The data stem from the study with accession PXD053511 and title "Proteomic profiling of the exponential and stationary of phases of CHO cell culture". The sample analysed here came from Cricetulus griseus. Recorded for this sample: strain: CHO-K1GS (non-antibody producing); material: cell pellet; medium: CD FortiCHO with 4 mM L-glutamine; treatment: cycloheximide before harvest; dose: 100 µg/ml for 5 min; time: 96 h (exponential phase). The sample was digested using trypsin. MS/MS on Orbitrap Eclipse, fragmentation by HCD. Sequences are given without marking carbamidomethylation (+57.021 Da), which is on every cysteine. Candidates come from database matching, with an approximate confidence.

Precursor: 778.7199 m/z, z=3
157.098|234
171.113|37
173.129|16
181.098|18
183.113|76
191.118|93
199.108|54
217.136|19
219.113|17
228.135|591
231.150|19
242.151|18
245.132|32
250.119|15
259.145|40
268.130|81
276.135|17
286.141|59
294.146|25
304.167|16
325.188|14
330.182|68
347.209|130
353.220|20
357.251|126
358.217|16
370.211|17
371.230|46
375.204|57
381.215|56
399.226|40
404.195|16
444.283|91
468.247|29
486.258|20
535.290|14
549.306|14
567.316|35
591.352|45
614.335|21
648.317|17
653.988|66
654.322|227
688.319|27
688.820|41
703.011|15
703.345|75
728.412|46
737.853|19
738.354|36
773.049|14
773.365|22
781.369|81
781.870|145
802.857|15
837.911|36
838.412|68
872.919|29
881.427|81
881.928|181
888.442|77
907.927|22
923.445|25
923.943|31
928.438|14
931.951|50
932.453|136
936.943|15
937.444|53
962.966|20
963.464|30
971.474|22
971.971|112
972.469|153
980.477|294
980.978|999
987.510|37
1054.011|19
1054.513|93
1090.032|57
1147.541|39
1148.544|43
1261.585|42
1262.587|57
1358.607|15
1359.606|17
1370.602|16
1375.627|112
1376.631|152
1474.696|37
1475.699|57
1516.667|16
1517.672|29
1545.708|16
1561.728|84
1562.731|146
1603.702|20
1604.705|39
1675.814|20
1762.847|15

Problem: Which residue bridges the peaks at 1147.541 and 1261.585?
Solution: The interval measures 114.044 and matches asparagine (N), residue mass 114.043.

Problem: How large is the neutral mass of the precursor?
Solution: It is 2333.138 Da, since (m/z − 1.00728) × 3 gives that value.

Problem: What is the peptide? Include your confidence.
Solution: GVAFPTSISVNNCVCHFSPLK
Conf.: 99%

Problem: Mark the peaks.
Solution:
y3	357.251
y4	444.283
y5	591.352
y6	728.412
y7	888.442
y8	987.510
y9	1147.541
y10	1261.585
y11	1375.627
y11++	688.319
y12	1474.696
y12++	737.853
y13	1561.728
y13++	781.369
y14++	837.911
y15++	881.427
y16++	931.951
y17++	980.477
y18++	1054.011
y18+++	703.011
b2	157.098
b3	228.135
b4	375.204
y11-NH3	1358.607
y15-NH3++	872.919
y16-NH3++	923.445
y17-H2O++	971.474
y17-NH3++	971.971
a4	347.209
p-NH3+++	773.049
internal-PTS-H2O	268.130
internal-PTS	286.141
internal-PTSI	399.226
internal-PTSIS	486.258
y11++ 13C	688.820
y13++ 13C	781.870
y14++ 13C	838.412
y16-NH3++ 13C	923.943
y17-NH3++ 13C	972.469
y9 13C	1148.544
y10 13C	1262.587
y11-NH3 13C	1359.606
y11 13C	1376.631
y12 13C	1475.699
y13 13C	1562.731